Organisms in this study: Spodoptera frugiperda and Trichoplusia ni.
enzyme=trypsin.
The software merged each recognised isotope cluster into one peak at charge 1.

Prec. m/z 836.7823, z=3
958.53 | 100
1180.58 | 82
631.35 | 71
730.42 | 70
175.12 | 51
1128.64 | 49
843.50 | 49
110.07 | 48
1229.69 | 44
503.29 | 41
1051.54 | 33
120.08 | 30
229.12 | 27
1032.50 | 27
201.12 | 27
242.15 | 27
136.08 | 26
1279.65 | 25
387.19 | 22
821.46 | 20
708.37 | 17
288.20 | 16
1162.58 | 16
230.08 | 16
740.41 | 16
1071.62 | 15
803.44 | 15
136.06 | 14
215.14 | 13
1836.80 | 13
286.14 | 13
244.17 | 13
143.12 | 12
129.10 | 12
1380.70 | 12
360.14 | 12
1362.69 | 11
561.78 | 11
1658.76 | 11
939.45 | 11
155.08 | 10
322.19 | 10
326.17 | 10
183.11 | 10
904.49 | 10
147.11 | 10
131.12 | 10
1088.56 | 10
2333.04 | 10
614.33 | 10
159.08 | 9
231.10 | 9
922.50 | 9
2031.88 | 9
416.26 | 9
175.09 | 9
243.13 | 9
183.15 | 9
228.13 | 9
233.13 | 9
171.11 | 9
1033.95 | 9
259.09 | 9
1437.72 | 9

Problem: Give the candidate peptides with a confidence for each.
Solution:
* LQVEHTITEEVTGIDLVQSQIR | firm, 99%

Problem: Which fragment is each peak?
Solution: y1 = 175.12, y2 = 288.20, y3 = 416.26, y4 = 503.29, y5 = 631.35, y6 = 730.42, y7 = 843.50, y8 = 958.53, y9 = 1071.62, y10 = 1128.64, y11 = 1229.69, b2 = 242.15, b6 = 708.37, b7 = 821.46, b8 = 922.50, b9 = 1051.54, b10 = 1180.58, b11 = 1279.65, b12 = 1380.70, b13 = 1437.72, y5-NH3 = 614.33, b7-H2O = 803.44, b8-H2O = 904.49, b10-H2O = 1162.58, b12-H2O = 1362.69, int. GI-CO = 143.12, int. TG = 159.08, int. GI = 171.11, int. VT-H2O = 183.11, int. VT = 201.12, int. TI = 215.14, int. QV = 228.13, int. VE = 229.12, int. TE = 231.10, int. EE = 259.09, int. GID = 286.14, int. TEE = 360.14, int. EVTG = 387.19, immonium H = 110.07

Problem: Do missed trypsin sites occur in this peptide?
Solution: Zero.

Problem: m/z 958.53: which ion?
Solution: m/z 958.53: y8, the last 8 residues (DLVQSQIR), charge 1+.